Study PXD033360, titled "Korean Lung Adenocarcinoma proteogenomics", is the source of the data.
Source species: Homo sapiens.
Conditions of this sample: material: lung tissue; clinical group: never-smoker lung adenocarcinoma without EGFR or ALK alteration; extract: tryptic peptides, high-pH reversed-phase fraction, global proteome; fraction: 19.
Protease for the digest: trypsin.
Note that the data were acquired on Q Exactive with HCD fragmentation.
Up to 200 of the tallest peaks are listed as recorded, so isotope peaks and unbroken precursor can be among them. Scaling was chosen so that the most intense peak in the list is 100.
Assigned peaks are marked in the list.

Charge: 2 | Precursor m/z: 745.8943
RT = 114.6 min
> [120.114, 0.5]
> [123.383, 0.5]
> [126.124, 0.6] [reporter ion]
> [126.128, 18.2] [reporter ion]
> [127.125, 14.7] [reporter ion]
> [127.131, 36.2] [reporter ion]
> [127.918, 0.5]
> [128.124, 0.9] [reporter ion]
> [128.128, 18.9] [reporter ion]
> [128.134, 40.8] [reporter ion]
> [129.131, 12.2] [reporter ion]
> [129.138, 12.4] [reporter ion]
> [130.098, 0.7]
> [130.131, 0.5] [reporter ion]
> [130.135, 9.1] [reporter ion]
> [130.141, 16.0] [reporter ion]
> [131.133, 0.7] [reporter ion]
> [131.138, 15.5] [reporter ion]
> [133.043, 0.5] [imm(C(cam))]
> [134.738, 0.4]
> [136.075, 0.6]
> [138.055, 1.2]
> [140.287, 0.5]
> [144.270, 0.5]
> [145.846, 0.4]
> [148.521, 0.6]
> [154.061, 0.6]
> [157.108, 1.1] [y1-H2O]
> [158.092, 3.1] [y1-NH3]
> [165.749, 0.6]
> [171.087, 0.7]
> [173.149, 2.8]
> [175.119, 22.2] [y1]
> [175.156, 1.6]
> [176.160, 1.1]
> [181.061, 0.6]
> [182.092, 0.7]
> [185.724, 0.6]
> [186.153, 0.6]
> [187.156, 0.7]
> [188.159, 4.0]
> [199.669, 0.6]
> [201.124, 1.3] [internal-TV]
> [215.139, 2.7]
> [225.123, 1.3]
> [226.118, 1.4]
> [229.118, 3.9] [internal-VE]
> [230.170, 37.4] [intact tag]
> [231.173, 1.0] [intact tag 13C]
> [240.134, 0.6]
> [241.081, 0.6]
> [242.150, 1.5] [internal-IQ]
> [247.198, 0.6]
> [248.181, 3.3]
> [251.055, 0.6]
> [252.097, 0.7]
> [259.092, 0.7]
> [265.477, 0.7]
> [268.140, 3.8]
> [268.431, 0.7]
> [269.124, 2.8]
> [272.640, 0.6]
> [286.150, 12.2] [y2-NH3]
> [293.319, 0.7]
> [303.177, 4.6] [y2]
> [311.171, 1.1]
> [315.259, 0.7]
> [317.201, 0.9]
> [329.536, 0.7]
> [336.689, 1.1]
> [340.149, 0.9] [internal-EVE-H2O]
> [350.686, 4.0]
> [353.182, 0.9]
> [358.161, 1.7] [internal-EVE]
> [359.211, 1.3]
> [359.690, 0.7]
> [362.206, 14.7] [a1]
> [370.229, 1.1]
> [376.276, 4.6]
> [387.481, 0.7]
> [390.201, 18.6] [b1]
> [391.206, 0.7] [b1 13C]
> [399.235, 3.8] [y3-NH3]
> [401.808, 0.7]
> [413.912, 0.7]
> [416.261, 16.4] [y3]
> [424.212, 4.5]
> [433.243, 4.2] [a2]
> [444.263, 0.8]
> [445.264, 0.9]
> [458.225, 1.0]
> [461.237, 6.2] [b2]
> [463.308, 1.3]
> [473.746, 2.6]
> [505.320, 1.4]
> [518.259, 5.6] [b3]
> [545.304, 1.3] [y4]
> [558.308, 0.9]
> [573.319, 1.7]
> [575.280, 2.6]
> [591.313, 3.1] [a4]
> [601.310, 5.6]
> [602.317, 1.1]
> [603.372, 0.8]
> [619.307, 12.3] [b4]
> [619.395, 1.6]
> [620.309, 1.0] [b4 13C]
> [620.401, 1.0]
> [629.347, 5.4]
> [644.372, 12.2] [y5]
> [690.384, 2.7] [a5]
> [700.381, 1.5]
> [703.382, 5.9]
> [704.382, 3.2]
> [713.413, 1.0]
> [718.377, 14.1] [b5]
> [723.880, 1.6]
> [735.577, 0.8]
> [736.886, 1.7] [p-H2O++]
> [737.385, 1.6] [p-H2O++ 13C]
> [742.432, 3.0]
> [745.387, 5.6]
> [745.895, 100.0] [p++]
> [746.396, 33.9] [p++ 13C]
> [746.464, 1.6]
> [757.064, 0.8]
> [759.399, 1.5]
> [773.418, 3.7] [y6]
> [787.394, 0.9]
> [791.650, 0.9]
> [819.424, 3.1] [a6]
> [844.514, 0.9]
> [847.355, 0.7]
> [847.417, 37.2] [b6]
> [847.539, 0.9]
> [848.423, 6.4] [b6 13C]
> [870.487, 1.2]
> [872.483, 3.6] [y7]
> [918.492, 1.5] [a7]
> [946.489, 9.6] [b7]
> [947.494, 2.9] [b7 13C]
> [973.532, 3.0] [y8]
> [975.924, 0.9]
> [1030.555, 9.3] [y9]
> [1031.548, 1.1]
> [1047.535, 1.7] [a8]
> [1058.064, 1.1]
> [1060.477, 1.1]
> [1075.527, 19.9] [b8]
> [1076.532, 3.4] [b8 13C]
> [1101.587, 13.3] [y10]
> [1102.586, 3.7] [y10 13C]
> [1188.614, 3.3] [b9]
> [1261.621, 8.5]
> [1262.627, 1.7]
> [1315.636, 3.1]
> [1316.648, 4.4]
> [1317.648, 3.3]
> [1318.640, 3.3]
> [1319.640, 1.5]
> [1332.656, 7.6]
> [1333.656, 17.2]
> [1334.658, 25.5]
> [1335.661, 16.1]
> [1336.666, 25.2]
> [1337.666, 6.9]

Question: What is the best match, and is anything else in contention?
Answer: [TMT6plex]-C[Carbamidomethyl]AGTVEVEIQR
Confidence: almost certain

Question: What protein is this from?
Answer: Scavenger receptor cysteine-rich type 1 protein M130 (CD163, Q86VB7), residues 382 to 392.

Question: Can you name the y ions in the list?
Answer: y1, y2, y3, y4, y5, y6, y7, y8, y9 and y10.